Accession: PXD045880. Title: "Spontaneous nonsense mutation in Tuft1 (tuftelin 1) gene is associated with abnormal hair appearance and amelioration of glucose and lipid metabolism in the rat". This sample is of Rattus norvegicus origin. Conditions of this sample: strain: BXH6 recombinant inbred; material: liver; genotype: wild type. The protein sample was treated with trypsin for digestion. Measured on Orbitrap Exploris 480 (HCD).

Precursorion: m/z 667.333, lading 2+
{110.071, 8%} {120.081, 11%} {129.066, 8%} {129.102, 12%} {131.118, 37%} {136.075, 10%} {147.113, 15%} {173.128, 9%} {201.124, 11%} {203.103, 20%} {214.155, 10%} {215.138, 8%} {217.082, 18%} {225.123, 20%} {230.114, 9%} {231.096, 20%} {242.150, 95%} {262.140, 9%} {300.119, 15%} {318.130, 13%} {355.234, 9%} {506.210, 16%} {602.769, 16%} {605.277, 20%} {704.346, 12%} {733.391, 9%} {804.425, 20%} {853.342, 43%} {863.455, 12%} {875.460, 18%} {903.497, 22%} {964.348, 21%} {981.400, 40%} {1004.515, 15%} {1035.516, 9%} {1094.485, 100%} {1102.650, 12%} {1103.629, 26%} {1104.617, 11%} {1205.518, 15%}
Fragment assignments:
- 147.113: y1
- 875.460: y7
- 1004.515: y8
- 217.082: b2
- 129.102: y1-H2O
Proposed peptide: TDLEMQIENLK (90%)
Elemental formula: C56H96N14O21S; Calculated monoisotopic mass: 1332.6595 Da; Explained intensity: 10%; Bond coverage: 4 of 10; Neutral mass: 1332.651 Da; Residues whose order the peaks leave open: T1-D2, M5-L10
Probable second peptide in the scan: LQIQC[+45.9877]VVEDDK (2+, m/z 668.32): b2 242.150, y2 262.140, b3 355.234, y4 506.210, y5 605.277, y6 704.346, y7 853.342, y8 981.400, y9 1094.485